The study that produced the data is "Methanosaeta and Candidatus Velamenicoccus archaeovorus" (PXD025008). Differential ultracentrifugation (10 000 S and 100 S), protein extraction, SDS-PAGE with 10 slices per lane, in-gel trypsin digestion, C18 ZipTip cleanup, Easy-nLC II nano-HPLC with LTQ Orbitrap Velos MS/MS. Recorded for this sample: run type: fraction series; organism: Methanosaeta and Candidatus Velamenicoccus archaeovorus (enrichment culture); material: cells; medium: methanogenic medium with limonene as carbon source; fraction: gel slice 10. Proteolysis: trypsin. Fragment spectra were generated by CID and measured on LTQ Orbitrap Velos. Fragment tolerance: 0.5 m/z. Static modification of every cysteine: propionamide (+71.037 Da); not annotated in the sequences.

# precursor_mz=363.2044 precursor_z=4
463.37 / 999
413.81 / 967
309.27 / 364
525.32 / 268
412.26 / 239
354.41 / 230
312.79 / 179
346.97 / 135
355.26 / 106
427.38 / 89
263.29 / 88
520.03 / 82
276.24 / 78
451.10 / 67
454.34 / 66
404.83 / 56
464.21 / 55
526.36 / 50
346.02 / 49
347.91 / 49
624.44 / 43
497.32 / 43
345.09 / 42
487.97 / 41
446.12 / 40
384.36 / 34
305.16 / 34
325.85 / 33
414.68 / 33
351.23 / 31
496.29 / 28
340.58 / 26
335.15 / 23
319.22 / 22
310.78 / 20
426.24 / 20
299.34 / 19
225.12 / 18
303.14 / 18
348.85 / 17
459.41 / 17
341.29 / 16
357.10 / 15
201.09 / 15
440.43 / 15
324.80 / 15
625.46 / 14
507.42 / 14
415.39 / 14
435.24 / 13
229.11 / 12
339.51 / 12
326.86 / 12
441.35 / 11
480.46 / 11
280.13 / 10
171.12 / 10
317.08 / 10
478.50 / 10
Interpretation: VAGALLVVYDHHR
Probability: 0.99
Modified residues: none
Elemental formula: C66H104N20O17
Share of listed intensity explained: 70%
Bond coverage: 4 of 12
Precursor neutral mass: 1448.788 Da
Residues whose order the peaks leave open: V1-A2, G3-L5, V8-R13
Explained peaks: 263.29: b6++, 309.27: y7+++, 312.79: b7++, 346.97: y8+++, 412.26: b5, 413.81: y6++, 427.38: y11+++, 463.37: y7++, 520.03: y8++, 525.32: b6, 526.36: b6 iso1, 624.44: b7, 625.46: b7 iso1